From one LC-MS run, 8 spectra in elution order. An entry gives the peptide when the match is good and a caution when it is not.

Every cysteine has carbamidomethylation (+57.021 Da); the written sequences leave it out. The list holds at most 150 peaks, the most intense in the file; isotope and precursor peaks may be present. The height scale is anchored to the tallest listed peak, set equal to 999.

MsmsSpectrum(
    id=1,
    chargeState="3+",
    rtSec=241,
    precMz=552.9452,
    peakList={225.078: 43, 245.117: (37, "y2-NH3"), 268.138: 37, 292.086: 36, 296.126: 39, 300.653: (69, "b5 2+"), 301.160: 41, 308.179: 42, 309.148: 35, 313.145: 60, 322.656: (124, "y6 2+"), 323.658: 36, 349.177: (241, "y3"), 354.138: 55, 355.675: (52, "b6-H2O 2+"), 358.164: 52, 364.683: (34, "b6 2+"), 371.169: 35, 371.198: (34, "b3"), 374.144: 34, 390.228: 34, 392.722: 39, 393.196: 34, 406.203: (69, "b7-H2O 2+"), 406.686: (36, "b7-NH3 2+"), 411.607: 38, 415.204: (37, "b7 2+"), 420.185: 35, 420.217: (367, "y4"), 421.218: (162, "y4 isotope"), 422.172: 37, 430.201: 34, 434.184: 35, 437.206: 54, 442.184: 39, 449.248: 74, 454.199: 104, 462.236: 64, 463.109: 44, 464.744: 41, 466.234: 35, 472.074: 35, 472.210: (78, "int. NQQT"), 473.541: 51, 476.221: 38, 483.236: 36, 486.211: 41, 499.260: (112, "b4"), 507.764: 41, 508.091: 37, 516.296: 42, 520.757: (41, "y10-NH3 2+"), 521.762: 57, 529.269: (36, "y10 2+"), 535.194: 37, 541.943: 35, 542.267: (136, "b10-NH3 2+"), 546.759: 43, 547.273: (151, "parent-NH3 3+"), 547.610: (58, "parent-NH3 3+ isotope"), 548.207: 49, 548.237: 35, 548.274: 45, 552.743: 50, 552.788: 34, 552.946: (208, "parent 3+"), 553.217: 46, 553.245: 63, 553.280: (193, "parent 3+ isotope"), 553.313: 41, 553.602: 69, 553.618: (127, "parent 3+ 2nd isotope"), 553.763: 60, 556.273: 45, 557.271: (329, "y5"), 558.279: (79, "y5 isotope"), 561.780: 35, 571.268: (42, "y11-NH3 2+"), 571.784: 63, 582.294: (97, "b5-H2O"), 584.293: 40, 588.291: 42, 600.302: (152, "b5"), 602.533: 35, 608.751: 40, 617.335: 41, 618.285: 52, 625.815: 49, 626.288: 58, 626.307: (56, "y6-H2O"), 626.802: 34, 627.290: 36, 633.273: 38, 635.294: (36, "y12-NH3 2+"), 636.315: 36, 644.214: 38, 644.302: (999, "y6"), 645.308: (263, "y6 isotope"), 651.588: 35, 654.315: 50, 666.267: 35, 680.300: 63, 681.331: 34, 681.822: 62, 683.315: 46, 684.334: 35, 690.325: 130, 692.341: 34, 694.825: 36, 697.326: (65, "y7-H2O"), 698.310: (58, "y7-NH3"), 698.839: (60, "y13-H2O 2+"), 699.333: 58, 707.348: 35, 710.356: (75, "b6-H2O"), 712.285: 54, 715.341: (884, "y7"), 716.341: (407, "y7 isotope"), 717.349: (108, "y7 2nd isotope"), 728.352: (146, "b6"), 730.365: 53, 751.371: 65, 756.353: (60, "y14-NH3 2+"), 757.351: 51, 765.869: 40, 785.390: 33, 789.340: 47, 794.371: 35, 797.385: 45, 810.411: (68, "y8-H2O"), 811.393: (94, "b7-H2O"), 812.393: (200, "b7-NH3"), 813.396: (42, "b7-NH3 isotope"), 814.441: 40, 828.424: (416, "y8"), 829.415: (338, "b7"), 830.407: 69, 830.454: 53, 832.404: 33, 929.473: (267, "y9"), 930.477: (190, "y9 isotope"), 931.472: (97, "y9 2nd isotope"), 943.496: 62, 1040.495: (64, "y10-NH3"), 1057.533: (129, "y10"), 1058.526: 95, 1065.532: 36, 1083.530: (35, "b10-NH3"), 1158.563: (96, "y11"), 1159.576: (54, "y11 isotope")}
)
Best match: KNQQTQTLASHASSR, 99%

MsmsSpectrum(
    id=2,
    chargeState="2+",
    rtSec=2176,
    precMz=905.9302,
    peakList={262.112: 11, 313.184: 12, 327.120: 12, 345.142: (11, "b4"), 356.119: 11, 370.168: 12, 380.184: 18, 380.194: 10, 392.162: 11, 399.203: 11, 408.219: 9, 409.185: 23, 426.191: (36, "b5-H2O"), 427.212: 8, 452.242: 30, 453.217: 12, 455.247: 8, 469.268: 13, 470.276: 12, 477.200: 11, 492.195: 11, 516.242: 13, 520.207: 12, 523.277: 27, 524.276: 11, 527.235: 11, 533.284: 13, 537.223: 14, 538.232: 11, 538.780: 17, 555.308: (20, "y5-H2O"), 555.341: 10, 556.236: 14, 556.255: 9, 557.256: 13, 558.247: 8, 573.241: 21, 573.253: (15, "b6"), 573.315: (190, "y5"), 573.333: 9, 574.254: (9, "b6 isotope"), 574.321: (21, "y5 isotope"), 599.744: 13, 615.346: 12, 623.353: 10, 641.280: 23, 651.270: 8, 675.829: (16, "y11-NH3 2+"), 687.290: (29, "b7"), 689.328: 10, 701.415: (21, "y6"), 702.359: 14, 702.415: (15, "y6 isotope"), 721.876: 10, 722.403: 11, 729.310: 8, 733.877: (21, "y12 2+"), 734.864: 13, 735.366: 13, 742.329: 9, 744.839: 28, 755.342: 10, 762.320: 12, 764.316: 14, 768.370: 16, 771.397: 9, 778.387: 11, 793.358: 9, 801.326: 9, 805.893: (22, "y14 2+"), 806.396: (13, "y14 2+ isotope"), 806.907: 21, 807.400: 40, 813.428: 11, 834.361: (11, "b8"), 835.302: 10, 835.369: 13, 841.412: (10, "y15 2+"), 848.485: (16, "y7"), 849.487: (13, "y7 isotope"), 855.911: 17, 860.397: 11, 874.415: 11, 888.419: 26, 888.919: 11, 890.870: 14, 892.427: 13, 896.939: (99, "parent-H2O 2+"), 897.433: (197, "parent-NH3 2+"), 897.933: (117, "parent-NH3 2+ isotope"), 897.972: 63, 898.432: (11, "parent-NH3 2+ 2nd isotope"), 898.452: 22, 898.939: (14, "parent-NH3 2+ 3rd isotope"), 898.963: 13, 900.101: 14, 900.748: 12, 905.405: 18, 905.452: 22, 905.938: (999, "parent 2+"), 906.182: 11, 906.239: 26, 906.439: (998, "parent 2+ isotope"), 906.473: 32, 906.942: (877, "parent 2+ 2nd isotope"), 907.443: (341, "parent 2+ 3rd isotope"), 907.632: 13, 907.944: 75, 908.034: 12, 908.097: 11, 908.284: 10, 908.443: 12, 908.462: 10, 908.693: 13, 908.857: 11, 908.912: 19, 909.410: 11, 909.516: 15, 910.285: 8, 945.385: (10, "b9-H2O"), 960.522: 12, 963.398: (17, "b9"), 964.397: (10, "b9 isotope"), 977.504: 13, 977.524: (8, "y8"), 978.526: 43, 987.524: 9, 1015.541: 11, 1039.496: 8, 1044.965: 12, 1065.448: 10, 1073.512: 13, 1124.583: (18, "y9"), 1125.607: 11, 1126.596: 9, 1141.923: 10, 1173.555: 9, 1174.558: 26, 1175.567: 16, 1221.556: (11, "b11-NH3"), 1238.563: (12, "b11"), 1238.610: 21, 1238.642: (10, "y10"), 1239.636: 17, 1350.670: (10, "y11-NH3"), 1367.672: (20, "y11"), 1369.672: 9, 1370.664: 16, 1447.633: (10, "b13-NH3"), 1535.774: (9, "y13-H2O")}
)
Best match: EAGSVENFEFKPELSK, 90%

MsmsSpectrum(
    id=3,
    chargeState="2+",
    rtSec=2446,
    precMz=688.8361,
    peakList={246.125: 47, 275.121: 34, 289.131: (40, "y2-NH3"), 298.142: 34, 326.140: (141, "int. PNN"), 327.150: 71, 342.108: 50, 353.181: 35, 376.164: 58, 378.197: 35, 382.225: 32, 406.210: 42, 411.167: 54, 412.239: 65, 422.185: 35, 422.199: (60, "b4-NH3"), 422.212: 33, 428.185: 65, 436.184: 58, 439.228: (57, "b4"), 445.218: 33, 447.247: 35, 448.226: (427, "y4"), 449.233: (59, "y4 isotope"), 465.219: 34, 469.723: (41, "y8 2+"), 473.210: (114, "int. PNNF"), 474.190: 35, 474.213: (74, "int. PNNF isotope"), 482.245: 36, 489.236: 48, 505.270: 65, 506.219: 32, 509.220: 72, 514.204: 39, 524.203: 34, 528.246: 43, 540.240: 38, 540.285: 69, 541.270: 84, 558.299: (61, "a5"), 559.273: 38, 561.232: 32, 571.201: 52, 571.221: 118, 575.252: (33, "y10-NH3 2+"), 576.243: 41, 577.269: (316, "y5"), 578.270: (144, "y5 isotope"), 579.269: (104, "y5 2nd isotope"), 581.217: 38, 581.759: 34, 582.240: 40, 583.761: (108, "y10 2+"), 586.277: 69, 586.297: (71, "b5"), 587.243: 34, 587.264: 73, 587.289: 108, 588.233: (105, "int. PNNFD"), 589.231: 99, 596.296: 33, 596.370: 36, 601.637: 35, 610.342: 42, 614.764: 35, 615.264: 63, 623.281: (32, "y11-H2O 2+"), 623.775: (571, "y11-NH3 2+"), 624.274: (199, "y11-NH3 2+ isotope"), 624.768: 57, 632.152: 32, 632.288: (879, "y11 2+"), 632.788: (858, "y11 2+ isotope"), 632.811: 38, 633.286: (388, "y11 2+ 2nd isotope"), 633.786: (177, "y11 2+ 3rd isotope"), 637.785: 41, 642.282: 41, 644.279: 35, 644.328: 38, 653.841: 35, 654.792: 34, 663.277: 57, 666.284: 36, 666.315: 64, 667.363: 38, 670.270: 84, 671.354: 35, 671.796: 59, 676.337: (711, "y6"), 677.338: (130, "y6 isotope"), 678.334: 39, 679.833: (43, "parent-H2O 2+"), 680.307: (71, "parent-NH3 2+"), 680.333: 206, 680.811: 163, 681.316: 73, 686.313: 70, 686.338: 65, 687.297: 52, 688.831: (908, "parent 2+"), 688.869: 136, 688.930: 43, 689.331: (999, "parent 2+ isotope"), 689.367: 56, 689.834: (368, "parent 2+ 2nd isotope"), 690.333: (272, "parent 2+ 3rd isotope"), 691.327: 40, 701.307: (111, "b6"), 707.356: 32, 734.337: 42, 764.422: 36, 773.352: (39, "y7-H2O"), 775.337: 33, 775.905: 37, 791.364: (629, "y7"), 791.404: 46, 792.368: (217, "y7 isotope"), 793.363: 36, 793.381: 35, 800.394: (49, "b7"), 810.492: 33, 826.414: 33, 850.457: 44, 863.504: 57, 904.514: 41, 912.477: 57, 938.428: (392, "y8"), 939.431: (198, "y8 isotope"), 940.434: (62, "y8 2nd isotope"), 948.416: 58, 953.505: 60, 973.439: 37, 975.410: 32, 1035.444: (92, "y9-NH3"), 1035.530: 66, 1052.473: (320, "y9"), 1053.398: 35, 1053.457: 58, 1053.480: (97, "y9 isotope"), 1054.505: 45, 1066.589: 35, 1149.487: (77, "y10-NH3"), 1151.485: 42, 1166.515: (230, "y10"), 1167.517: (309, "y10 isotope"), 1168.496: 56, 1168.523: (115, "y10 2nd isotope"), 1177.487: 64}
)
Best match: LPNNFDVEAAMR, 90%

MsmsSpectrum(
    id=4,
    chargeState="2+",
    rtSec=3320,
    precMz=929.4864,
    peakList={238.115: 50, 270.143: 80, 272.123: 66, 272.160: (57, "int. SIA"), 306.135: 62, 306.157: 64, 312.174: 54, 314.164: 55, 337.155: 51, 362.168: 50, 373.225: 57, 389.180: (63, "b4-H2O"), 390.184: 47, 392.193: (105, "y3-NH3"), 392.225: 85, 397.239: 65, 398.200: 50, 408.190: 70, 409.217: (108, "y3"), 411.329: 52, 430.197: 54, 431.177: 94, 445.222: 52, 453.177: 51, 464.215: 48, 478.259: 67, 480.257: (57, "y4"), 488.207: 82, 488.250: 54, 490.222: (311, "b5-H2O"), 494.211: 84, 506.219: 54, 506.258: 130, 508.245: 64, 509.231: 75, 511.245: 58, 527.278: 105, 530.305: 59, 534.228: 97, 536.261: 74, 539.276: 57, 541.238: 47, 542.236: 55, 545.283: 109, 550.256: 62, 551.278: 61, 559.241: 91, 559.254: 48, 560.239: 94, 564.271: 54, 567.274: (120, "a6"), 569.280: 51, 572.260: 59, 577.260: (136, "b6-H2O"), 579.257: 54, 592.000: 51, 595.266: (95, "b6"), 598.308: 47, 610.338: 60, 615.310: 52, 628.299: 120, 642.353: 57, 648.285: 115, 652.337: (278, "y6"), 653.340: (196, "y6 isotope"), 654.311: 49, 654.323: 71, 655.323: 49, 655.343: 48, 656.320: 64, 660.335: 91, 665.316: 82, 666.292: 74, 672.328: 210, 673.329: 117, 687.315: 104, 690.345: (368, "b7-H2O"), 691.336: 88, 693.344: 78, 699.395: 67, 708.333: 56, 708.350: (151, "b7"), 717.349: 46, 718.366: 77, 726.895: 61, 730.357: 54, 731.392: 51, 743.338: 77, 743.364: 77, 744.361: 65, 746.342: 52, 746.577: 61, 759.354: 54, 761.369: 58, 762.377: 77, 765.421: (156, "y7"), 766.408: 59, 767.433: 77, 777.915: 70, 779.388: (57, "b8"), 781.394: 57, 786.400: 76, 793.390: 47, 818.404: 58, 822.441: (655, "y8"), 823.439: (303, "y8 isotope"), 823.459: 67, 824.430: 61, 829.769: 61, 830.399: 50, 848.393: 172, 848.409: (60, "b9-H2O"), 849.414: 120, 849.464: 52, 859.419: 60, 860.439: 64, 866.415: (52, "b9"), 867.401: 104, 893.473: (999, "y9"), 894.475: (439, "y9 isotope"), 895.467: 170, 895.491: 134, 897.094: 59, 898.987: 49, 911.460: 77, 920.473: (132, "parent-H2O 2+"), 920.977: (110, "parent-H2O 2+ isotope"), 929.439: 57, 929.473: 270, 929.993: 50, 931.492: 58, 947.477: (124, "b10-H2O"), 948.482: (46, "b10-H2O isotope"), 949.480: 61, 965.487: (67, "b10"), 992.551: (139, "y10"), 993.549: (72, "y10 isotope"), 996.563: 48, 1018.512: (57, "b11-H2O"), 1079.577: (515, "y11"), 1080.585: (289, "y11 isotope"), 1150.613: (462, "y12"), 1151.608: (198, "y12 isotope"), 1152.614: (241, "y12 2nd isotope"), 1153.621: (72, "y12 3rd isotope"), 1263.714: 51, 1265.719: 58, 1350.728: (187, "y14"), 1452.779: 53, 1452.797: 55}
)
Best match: AYATTSIASVAGLTAAAYR, 99%

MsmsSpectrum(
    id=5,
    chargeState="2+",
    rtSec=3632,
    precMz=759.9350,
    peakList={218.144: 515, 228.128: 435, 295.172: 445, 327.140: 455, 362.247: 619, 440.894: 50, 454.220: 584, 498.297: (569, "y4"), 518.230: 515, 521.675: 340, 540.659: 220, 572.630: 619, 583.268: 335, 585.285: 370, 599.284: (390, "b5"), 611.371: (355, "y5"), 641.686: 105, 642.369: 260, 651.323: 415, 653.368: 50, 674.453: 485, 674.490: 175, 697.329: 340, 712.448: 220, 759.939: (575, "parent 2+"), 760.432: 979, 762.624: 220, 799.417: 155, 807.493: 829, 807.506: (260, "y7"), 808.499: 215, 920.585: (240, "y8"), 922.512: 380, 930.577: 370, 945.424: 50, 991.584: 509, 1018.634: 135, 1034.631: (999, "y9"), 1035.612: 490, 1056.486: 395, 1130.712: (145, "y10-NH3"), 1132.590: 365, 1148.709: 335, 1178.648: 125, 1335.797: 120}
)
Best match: GQWINLPVLHLTK, 90%

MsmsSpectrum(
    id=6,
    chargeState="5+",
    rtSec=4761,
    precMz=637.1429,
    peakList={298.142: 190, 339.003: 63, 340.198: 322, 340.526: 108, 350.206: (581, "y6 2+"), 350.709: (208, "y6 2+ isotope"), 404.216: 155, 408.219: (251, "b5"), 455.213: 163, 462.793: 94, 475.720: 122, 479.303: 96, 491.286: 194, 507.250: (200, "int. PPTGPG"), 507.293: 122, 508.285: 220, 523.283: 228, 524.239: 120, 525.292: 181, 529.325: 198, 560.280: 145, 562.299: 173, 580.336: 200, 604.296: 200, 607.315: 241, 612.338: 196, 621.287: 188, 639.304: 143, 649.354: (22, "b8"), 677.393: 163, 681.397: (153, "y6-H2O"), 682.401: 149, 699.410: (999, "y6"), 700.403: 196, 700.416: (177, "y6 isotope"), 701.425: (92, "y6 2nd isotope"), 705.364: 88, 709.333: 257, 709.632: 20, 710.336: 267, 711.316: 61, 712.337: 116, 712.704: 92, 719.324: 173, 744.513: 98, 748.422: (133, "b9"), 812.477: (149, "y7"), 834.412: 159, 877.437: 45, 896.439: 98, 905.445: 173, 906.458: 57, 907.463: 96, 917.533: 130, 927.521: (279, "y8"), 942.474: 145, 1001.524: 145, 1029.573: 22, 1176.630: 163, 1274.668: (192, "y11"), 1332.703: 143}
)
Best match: AAPAPAAVVPPTGPGMAPVPTGVFTDIPISNIR, 60%

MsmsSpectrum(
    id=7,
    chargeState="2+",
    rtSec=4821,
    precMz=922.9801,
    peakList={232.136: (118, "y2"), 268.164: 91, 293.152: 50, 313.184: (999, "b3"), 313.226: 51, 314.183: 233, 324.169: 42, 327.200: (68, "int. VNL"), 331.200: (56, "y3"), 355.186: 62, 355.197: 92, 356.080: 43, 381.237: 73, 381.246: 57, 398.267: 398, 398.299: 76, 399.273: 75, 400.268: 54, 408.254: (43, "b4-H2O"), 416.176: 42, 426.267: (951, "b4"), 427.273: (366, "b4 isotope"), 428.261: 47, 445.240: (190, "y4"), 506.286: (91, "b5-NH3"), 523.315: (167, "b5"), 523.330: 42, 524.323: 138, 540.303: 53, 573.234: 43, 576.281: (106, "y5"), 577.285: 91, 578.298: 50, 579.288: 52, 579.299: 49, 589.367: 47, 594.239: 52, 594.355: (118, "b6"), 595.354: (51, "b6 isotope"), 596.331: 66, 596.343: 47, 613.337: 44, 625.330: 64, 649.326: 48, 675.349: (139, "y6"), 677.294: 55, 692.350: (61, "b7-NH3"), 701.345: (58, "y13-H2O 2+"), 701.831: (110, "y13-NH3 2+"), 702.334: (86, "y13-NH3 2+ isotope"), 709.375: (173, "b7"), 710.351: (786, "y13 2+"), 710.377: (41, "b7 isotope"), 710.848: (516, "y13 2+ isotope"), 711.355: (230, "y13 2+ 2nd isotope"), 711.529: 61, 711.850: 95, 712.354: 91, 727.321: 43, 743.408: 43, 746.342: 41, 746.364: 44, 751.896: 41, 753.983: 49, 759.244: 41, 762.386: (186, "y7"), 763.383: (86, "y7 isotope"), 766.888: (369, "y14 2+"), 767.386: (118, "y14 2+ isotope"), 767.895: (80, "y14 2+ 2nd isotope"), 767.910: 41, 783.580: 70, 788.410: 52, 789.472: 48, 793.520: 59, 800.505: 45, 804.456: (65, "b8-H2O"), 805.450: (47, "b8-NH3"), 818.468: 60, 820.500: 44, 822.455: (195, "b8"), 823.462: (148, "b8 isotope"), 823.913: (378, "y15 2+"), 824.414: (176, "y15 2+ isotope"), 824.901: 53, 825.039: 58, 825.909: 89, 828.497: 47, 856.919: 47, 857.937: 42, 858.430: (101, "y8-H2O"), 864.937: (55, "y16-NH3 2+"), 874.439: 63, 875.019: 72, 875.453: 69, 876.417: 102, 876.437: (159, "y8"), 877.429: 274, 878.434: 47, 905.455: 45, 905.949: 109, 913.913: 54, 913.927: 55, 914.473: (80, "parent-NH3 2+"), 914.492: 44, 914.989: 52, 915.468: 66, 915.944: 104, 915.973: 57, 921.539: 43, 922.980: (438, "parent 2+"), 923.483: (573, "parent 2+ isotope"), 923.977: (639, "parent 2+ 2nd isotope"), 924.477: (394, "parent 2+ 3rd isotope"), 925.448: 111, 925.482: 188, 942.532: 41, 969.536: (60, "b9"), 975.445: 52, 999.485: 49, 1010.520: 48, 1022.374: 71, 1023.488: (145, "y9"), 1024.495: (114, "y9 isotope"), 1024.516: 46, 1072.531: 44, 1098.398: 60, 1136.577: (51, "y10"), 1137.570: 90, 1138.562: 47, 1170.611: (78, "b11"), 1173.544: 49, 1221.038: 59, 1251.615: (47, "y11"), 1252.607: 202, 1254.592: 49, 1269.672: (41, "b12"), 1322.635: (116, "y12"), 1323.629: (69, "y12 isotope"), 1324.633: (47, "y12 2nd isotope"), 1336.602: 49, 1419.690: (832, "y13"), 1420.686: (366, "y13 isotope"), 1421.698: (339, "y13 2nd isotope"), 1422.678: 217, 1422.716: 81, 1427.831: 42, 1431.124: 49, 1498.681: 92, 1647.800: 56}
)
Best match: VVNLPADLFNSVMNVGR, 99%

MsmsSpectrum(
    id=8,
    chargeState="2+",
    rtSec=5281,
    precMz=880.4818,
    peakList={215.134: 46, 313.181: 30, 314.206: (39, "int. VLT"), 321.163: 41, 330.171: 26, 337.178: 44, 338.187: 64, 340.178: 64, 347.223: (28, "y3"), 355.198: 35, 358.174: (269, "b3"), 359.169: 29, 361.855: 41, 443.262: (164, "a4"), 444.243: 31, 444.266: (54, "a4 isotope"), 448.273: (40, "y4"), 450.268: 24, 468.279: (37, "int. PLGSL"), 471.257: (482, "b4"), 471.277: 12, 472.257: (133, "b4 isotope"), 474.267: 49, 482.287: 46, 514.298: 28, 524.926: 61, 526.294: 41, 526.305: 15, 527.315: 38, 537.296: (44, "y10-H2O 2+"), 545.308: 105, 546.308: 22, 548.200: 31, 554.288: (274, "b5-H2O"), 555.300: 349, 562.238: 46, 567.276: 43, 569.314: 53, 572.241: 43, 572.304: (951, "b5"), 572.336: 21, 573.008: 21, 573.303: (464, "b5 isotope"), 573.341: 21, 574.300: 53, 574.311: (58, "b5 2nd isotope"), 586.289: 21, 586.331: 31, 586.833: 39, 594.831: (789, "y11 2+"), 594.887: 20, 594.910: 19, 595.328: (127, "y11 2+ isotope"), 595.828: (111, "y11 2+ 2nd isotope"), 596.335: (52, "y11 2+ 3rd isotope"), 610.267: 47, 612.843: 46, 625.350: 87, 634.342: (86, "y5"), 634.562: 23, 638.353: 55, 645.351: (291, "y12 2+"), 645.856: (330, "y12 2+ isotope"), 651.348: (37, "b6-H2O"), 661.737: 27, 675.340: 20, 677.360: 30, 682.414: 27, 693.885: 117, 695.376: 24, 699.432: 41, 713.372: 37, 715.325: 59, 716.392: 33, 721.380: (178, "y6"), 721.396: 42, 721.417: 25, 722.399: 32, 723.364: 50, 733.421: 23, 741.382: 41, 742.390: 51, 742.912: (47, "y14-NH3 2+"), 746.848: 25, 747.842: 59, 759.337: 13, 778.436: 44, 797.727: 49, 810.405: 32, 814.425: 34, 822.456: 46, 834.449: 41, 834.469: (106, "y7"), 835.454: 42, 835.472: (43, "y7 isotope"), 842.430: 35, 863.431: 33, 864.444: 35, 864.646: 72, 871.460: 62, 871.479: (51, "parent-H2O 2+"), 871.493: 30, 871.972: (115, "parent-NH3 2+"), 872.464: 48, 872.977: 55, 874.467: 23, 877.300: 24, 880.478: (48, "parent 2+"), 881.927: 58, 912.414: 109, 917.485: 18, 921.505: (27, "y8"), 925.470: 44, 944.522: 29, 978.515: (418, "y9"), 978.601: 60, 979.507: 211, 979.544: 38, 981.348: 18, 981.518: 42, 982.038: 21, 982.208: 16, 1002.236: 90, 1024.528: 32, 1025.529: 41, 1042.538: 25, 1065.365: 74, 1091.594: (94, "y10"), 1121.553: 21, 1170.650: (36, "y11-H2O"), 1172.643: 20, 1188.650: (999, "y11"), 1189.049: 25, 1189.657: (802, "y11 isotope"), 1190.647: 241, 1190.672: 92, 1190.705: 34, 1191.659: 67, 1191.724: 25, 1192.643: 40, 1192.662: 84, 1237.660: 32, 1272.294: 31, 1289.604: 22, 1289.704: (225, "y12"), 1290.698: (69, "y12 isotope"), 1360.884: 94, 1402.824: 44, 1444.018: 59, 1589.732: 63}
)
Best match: [Gln->pyro-Glu]-QFVLTPLGSLSWTTVK, 99%

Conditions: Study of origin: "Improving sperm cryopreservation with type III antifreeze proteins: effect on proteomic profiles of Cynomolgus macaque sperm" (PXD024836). Sample conditions: organism: Macaca fascicularis; material: sperm. The protein sample was treated with trypsin for digestion. The instrument used was timsTOF Pro.